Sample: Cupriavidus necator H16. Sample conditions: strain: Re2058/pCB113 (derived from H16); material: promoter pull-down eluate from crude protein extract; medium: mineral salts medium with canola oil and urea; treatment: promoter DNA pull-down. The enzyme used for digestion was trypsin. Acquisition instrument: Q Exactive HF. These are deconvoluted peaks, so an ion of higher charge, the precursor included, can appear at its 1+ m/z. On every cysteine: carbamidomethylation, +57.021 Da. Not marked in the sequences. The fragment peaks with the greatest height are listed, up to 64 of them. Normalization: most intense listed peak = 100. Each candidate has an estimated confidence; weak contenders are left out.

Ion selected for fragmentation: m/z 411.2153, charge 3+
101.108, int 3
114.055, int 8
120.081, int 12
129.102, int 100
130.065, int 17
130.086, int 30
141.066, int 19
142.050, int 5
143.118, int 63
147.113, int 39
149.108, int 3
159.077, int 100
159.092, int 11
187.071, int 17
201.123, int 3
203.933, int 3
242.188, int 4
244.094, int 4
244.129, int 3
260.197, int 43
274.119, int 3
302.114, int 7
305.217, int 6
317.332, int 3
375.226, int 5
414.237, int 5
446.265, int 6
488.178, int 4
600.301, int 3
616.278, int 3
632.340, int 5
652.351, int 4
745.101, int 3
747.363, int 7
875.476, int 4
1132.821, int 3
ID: DAGIKDWADLK, probability 0.99
Chemical formula: C55H86N14O18 | Precursor error: -0.3 ppm | Bonds covered: 9 of 10 | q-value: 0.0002 | Protein's organism: Cupriavidus necator | Precursor neutral mass: 1230.624 Da | Stretches of unproven order: D1-A2
Peak assignments: 129.102 (y1-H2O); 159.077 (a2); 260.197 (y2); 147.113 (y1); 130.086 (y1-NH3); 187.071 (b2); 159.092 (immonium W); 302.114 (internal-DW); 747.363 (y6); 446.265 (y4); 375.226 (y3); 632.340 (y5); 414.237 (internal-GIKD); 488.178 (internal-DWAD); 242.188 (y2-H2O); 244.094 (b3); 875.476 (y7); 244.129 (internal-KD); 101.108 (immonium K); 274.119 (internal-DW-CO); 600.301 (b6)